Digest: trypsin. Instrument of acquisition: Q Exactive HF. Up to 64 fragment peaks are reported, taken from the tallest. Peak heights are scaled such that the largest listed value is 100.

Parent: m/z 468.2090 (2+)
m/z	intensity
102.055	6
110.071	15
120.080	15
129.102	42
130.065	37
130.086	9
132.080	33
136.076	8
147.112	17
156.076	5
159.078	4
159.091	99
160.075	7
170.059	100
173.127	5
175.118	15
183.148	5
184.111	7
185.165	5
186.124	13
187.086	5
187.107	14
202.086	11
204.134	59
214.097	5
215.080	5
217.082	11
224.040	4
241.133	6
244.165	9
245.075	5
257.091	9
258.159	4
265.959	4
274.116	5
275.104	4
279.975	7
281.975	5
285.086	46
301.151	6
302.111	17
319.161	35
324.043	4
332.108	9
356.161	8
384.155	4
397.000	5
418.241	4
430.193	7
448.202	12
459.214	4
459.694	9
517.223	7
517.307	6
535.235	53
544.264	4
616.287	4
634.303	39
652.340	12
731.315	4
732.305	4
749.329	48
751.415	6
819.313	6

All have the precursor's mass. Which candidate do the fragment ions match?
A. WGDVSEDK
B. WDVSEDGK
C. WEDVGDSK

Final answer: B, WDVSEDGK. b and y ions matched: 2 for A, 8 for B and 2 for C.

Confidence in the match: 99%
Ions assigned: 159.091 = Imm-W | 204.134 = y2 | 535.235 = y5 | 749.329 = y7 | 129.102 = y1-H2O | 634.303 = y6 | 319.161 = y3 | 302.111 = b2 | 147.112 = y1 | 187.107 = y2-NH3 | 186.124 = y2-H2O | 448.202 = y4 | 217.082 = SE internal | 459.694 = precursor-NH3++ | 332.108 = SED internal | 130.086 = y1-NH3 | 430.193 = y4-H2O | 517.223 = y5-H2O | 102.055 = Imm-E | 301.151 = y3-H2O | 274.116 = a2 | 245.075 = ED internal | 731.315 = y7-H2O | 732.305 = y7-NH3 | 616.287 = y6-H2O